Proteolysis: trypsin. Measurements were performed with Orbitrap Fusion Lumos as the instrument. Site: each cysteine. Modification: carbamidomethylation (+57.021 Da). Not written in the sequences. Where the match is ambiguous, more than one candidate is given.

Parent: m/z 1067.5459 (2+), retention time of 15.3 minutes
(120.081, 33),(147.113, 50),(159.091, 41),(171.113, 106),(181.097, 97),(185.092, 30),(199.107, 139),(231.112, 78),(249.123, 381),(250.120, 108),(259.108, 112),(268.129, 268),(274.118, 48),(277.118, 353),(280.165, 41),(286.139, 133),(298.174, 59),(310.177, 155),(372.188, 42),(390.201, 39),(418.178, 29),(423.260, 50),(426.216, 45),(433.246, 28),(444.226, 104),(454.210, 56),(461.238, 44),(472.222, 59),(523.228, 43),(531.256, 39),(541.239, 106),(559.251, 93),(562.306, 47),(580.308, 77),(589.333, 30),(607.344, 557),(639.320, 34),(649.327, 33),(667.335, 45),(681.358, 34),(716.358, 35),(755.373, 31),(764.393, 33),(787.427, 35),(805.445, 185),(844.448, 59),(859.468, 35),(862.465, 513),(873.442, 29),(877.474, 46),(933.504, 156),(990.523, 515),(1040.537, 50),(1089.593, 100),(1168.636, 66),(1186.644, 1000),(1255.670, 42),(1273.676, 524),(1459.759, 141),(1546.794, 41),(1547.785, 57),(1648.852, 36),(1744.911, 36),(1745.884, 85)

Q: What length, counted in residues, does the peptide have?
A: Residues: 20.

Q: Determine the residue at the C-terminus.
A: K, lysine.

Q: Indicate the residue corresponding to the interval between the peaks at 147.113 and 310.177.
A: A gap of 163.064 fits tyrosine (Y), residue mass 163.063.

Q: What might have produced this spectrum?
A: EFLPTSWSPVGAGPTPSLYK
ID confidence: 99%

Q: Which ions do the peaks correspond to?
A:
m/z 1186.644: y(12)
m/z 607.344: y(5)
m/z 1273.676: y(13)
m/z 990.523: y(10)
m/z 862.465: y(8)
m/z 249.123: a(2)
m/z 277.118: b(2)
m/z 268.129: internal PTS-H2O
m/z 805.445: y(7)
m/z 933.504: y(9)
m/z 310.177: y(2)
m/z 1459.759: y(14)
m/z 199.107: internal PT
m/z 286.139: internal PTS
m/z 259.108: b(2)-H2O
m/z 171.113: internal PT-CO
m/z 1089.593: y(11)
m/z 181.097: internal PT-H2O
m/z 559.251: internal PTSWS
m/z 1168.636: y(12)-H2O
m/z 844.448: y(8)-H2O
m/z 472.222: internal PTSW
m/z 298.174: internal PSL
m/z 1547.785: y(15) iso1
m/z 423.260: y(3)
m/z 147.113: y(1)
m/z 274.118: internal SW
m/z 461.238: internal PSLY
m/z 372.188: b(3)-H2O
m/z 1255.670: y(13)-H2O
m/z 159.091: imm(W)
m/z 280.165: internal PSL-H2O
m/z 1546.794: y(15)
m/z 390.201: b(3)
m/z 787.427: y(7)-H2O
m/z 120.081: imm(F)
m/z 589.333: y(5)-H2O
m/z 185.092: internal SP

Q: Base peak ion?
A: The signal at m/z 1186.644 is annotated y(12): the last 12 residues (PVGAGPTPSLYK), charge 1+.

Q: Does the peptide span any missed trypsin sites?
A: Missed sites: 0.

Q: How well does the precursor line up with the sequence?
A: By calculation the m/z is 1067.5464, which means an error of -0.5 ppm.